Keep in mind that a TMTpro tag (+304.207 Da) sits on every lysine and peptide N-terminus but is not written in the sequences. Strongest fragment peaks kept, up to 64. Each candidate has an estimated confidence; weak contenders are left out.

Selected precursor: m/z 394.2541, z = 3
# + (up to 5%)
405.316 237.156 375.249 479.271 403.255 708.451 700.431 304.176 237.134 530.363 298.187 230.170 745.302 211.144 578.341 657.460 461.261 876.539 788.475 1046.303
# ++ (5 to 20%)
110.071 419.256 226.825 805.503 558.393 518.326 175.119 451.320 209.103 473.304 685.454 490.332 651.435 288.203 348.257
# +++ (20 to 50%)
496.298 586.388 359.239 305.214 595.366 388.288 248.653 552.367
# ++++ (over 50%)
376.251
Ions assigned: 175.119 (y1), 288.203 (y2), 359.239 (y3), 496.298 (y4), 248.653 (y4++), 595.366 (y5), 298.187 (y5++), 708.451 (y6), 805.503 (y7), 403.255 (y7++), 376.251 (b1), 473.304 (b2), 586.388 (b3), 685.454 (b4), 479.271 (y4-NH3), 578.341 (y5-NH3), 788.475 (y7-NH3), 348.257 (a1), 558.393 (a3), 657.460 (a4), 209.103 (internal HA), 211.144 (internal PI), 237.134 (internal VH), 110.071 (H immonium), 305.214 (cleaved tag)
Hits:
- APIVHALR (almost certain, 99%)
Monoisotopic mass: 1179.7413 Da | Mass error: -0.7 ppm | Bonds covered: 7 of 7 | Measured neutral mass: 1179.740 Da

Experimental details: Proteins were proteolysed with trypsin. Spectrometer: Orbitrap Fusion Lumos.